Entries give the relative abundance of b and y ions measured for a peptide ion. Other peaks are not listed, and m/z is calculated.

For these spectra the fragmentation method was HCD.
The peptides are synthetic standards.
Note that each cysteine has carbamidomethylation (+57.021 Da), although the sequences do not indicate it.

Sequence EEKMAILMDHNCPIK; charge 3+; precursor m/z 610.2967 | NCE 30
656.331	9999 y11^2
721.851	9999 y12^2
147.113	8998 y1
883.409	7001 y7
564.270	6498 y9^2
384.695	5497 y6^2
631.323	5497 y5
785.899	5497 y13^2
1014.450	5497 y8
768.382	5000 y6
357.250	3999 y3
507.728	3999 y8^2
620.812	3999 y10^2
442.208	3000 y7^2
517.280	2500 y4
1127.534	2500 y9
702.349	1999 b6
736.820	1999 b12^2
316.165	1500 y5^2
589.265	1500 b5
259.092	1000 b2
518.228	1000 b4
260.197	500 y2
815.433	500 b7
841.889	500 b14^2

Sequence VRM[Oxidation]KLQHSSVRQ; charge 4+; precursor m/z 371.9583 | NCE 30
489.278	9999 y4
576.310	7299 y5
402.246	6498 y3
303.178	4399 y2
455.258	3899 b7^2
147.076	2300 y1
256.177	2199 b2
303.841	2099 b7^3
357.188	2099 y6^2
713.369	1700 y6
477.759	1500 y8^2
531.307	1200 b4
542.290	800 b9^2
288.659	700 y5^2
462.586	700 y11^3
266.157	400 b4^2
772.450	400 b6
245.143	300 y4^2

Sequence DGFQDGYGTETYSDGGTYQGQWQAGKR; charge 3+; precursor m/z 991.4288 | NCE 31
1095.496	9999 y20^2
930.490	5258 y8
1205.538	4357 y22^2
1263.052	4357 y23^2
320.124	4101 b3
1436.703	3845 y13
745.410	3462 y6
819.885	3076 y15^2
951.940	3076 y17^2
431.272	2949 y4
901.416	2949 y16^2
1058.549	2693 y9
175.119	2563 y1
360.235	2563 y3
559.331	2563 y5
1016.461	2307 y18^2
1177.028	2307 y21^2
718.855	2179 y13^2
1066.985	1922 y19^2
1221.612	1922 y10
563.210	1794 b5
448.183	1666 b4
1638.762	1282 y15
465.749	1025 y8^2
783.294	897 b7
1327.081	897 y24^2
1551.730	897 y14
611.310	769 y10^2
776.369	769 y14^2
873.469	769 y7
1322.660	769 y11
620.231	641 b6
173.056	513 b2
303.214	513 y2
1379.682	513 y12
373.209	256 y6^2
529.778	256 y9^2
661.834	128 y11^2

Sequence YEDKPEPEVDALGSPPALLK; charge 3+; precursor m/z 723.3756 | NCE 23
782.477	9999 y8
637.283	5200 b11^2
638.424	3501 y6
601.764	3401 b10^2
725.456	2400 y7
693.825	2300 b12^2
1273.558	1999 b11
895.561	1500 y9
722.336	1100 b13^2
765.852	900 b14^2
988.426	700 b8
762.330	600 b6
1081.625	600 y11
260.197	500 y2
544.251	500 b9^2
147.113	400 y1
293.113	400 b2
448.284	400 y9^2
938.507	400 y18^2
966.598	400 y10
1087.494	400 b9
1202.521	400 b10
319.715	300 y6^2
494.717	300 b8^2
536.235	200 b4
363.231	100 y7^2
408.140	100 b3
954.965	100 b18^2

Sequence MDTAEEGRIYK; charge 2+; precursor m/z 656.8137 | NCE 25
533.780	9999 y9^2
591.293	2500 y10^2
247.075	2400 b2
894.468	2199 y7
765.425	2099 y6
636.383	1999 y5
147.113	1700 y1
348.122	1600 b3
310.176	1500 y2
965.505	1400 y8
1166.515	1400 b10
1003.451	1200 b9
1066.553	1200 y9
1181.580	700 y10
483.256	600 y8^2
419.159	500 b4
548.202	500 b5
423.260	400 y3
445.687	400 b8^2
502.229	400 b9^2
890.367	400 b8
677.245	300 b6
447.738	200 y7^2
583.761	200 b10^2
579.361	100 y4

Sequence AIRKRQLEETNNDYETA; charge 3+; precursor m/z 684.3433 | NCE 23
930.964	9999 b15^2
784.911	4099 b13^2
866.442	3501 b14^2
191.103	3300 y2
981.487	500 b16^2
727.397	400 b12^2
320.145	300 y3
670.376	200 b11^2
562.830	100 b9^2

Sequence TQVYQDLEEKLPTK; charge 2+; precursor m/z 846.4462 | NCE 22
345.213	9999 y3
230.114	8197 b2
731.893	6201 y12^2
329.182	5898 b3
1347.679	5800 b11
1363.710	4699 y11
458.297	3300 y4
682.359	2800 y11^2
1200.647	2800 y10
1462.779	2800 y12
1072.589	2400 y9
957.562	2099 y8
586.392	1700 y5
844.477	1700 y7
715.435	1500 y6
735.331	1400 b6
492.245	1300 b4
1234.595	1100 b10
977.457	1000 b8
147.113	900 y1
1106.500	900 b9
620.304	800 b5
795.922	700 y13^2
848.415	700 b7
248.160	400 y2
722.870	300 b12^2
1545.780	300 b13

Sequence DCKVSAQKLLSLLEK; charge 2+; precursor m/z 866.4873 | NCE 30
808.974	9999 y14^2
1229.746	8100 y11
503.228	6899 b4
728.958	5200 y13^2
276.065	4399 b2
589.356	3601 y5
404.160	3100 b3
147.113	2900 y1
1328.815	2800 y12
389.239	2700 y3
276.155	2600 y2
815.524	2300 y7
590.260	2199 b5
943.619	2199 y8
1071.677	2099 y9
1142.714	2099 y10
793.435	1899 b14^2
1143.619	1899 b10
702.440	1700 y6
672.371	1600 b12^2
1030.535	1400 b9
502.324	1200 y4
789.356	1200 b7
1456.819	1200 b13
661.297	1000 b6
917.451	1000 b8
1343.735	1000 b12
664.911	800 y12^2
615.377	500 y11^2

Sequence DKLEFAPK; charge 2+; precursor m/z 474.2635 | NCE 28
704.398	9999 y6
244.166	8598 y2
416.750	6098 y7^2
591.314	4599 y5
244.129	3401 b2
462.271	2400 y4
357.213	1800 b3
315.203	1500 y3
147.113	1100 y1
486.256	800 b4
633.324	400 b5
801.414	200 b7

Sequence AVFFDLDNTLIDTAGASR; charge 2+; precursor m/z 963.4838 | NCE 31
677.321	9999 y7
1233.607	9398 y12
562.294	9198 y6
790.405	8300 y8
903.489	7201 y9
318.181	6801 b3
1118.580	6601 y11
1461.718	5497 y14
171.113	4899 b2
1346.691	4499 y13
1004.537	4299 y10
390.210	3798 y4
461.247	2500 y5
1608.786	2099 y15
262.151	1899 y2
175.119	1800 y1
580.277	1400 b5
333.188	1100 y3
693.361	700 b6
808.388	700 b7
1755.855	700 y16
1023.478	600 b9
465.250	400 b4

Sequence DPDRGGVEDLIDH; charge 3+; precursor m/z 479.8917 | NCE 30
271.104	9999 y2
156.077	8197 y1
384.188	6801 y3
613.294	6098 y11^2
612.299	5800 y5
598.258	5698 b6
697.326	4899 b7
497.272	3300 y4
741.341	3000 y6
413.688	2500 b8^2
349.167	1899 b7^2
826.369	1700 b8
941.396	1700 b9
299.633	1300 b6^2
249.140	1000 y4^2
661.820	1000 y12^2
471.202	800 b9^2
555.781	800 y10^2
213.087	700 b2
584.286	500 b11^2
192.598	200 y3^2

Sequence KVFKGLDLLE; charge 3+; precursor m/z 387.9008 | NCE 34
148.060	9999 y1
394.737	2199 b7^2
788.466	1600 b7
901.551	1400 b8
673.440	1000 b6
375.239	800 b3
451.279	700 b8^2
228.171	500 b2
503.334	500 b4
261.145	400 y2
560.355	400 b5
337.223	300 b6^2

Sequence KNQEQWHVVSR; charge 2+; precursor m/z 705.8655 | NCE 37
597.347	9999 y5
783.426	8197 y6
911.485	7402 y7
1040.527	6601 y8
460.288	6401 y4
1282.629	6098 y10
361.219	5600 y3
1168.586	5297 y9
175.119	4299 y1
262.151	4299 y2
243.145	1700 b2
951.443	1100 b7
1050.512	1100 b8
371.204	1000 b3
641.818	800 y10^2
500.246	600 b4
299.177	500 y5^2
476.225	500 b7^2
392.217	400 y6^2
628.305	400 b5
525.759	300 b8^2
814.384	300 b6
1149.580	300 b9